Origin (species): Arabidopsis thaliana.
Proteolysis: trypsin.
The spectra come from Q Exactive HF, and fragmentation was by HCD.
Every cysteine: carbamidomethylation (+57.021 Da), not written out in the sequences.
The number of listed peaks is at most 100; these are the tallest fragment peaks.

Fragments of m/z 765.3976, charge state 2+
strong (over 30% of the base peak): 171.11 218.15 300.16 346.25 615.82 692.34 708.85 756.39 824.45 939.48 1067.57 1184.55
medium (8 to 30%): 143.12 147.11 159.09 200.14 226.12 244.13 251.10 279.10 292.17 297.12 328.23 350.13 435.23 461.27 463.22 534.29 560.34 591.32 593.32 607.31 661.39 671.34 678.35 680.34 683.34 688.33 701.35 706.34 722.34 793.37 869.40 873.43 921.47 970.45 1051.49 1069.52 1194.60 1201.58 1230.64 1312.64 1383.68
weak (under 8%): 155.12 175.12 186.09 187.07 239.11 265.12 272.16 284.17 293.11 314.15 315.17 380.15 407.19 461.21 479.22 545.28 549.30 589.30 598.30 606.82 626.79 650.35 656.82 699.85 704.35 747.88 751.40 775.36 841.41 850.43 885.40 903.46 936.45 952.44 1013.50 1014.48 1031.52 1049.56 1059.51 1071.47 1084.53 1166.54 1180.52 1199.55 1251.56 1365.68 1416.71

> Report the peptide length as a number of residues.
13 residues.

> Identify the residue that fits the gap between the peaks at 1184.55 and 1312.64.
The separation is 128.09, consistent with lysine (K) at residue mass 128.09.

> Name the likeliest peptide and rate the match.
LGEYKDYTVDKAK
Estimated probability: 99%

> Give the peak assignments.
147.11  y1
218.15  y2
346.25  y3
461.27  y4
560.34  y5
661.39  y6
824.45  y7
939.48  y8
1067.57  y9
534.29  y9++
1230.64  y10
615.82  y10++
680.34  y11++
1416.71  y12
708.85  y12++
171.11  b2
300.16  b3
463.22  b4
591.32  b5
706.34  b6
869.40  b7
970.45  b8
1069.52  b9
1184.55  b10
1312.64  b11
656.82  b11++
1383.68  b12
692.34  b12++
200.14  y2-H2O
328.23  y3-H2O
921.47  y8-H2O
1049.56  y9-H2O
606.82  y10-H2O++
607.31  y10-NH3++
671.34  y11-H2O++
699.85  y12-H2O++
688.33  b6-H2O
952.44  b8-H2O
1166.54  b10-H2O
1365.68  b12-H2O
683.34  b12-H2O++
143.12  a2
272.16  a3
435.23  a4
678.35  a6
841.41  a7
756.39  precursor-H2O++
187.07  int. GE
244.13  int. KD
251.10  int. DY-CO
265.12  int. YT
279.10  int. DY
292.17  int. YK
293.11  int. EY
315.17  int. DKA
350.13  int. GEY
380.15  int. DYT
407.19  int. YKD
479.22  int. DYTV